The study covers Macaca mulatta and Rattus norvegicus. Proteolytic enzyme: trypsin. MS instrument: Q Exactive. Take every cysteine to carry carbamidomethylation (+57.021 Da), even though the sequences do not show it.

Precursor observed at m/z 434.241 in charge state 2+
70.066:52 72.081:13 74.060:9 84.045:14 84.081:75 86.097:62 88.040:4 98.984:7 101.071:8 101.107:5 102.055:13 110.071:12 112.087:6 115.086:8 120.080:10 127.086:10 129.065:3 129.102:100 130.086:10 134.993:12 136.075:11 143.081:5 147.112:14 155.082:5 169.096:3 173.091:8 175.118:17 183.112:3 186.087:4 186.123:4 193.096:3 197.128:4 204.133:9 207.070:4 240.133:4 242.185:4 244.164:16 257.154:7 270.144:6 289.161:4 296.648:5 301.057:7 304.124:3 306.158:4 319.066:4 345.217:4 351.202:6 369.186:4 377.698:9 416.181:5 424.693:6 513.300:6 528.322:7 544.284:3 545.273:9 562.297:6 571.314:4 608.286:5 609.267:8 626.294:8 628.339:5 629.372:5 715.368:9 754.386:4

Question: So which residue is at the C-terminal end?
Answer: Lysine (K).

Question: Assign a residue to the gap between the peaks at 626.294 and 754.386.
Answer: Here the gap is 128.092, a match for lysine (K) with its residue mass of 128.095.

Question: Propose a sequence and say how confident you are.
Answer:
1. LKQM(+15.99)FGK: near certain

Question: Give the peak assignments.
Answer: 147.112 [y1], 204.133 [y2], 351.202 [y3], 626.294 [y5], 754.386 [y6], 377.698 [y6++], 242.185 [b2], 129.102 [y1-H2O], 130.086 [y1-NH3], 186.123 [y2-H2O], 562.297 [y5-CH4SO], 609.267 [y5-NH3], 369.186 [y6-NH3++], 84.045 [immonium Q-NH3], 84.081 [immonium K-NH3], 86.097 [immonium L/I], 101.071 [immonium Q], 101.107 [immonium K], 120.080 [immonium F]

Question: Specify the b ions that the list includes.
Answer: b2.

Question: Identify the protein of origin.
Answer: ATP synthase peripheral stalk subunit F6, mitochondrial (ATP5PF, F7E138, Macaca mulatta), residues 86 to 92 (not unique: other genes encoding it, 1).